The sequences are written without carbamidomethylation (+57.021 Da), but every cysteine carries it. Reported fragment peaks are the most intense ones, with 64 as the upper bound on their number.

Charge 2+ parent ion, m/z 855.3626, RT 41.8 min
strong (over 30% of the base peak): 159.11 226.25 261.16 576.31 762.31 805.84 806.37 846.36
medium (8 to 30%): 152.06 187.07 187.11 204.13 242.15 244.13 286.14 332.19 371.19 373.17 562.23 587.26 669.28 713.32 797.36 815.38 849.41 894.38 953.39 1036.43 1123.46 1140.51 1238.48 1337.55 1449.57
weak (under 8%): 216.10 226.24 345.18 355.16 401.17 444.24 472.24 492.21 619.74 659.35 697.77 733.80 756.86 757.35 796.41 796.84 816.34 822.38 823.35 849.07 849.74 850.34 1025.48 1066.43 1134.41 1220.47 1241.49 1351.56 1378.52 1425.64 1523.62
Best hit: SVGEVDGGDHT(+79.97)PFAGGK [99%]
PTMs: phosphorylation on T11
Elemental formula: C69H105N20O29P
Precursor mass error: +0.7 ppm
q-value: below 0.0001
Observed mass: 1708.711 Da
Order not fixed by the main ion series: S1-V2, G8-D9, P12-F13, G16-K17
Fragment assignments: 159.11 [a2], 187.07 [int. GE], 187.11 [b2], 204.13 [y2], 244.13 [b3], 261.16 [y3], 286.14 [int. VGE], 332.19 [y4], 345.18 [a4], 355.16 [b4-H2O], 373.17 [b4], 401.17 [int. GEVD], 444.24 [a5], 472.24 [b5], 562.23 [y11^2], 576.31 [y6], 587.26 [b6], 619.74 [y12^2], 659.35 [y7-H3PO4], 669.28 [y13^2], 713.32 [y15-H3PO4^2], 733.80 [y14^2], 762.31 [y15^2], 796.41 [y8-H3PO4], 806.37 [parent-H3PO4^2], 816.34 [b9], 846.36 [parent-H2O^2], 894.38 [y8], 953.39 [b10], 1025.48 [y11-H3PO4], 1036.43 [b11-H3PO4], 1066.43 [y10], 1123.46 [y11], 1134.41 [b11], 1140.51 [y12-H3PO4], 1220.47 [y12-H2O], 1238.48 [y12], 1337.55 [y13], 1378.52 [b13], 1425.64 [y15-H3PO4], 1449.57 [b14], 1523.62 [y15]

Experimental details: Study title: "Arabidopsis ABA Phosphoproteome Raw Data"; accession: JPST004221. The sample under study is from Arabidopsis thaliana. Recorded for this sample: strain: Col-0; genotype: wild type; material: root; treatment: abscisic acid (ABA); dose: 50 µM; time: 0 min; extract: phosphopeptide enrichment (HAMMOC). Proteins were digested with trypsin. Note that the data were acquired on Q Exactive with HCD fragmentation.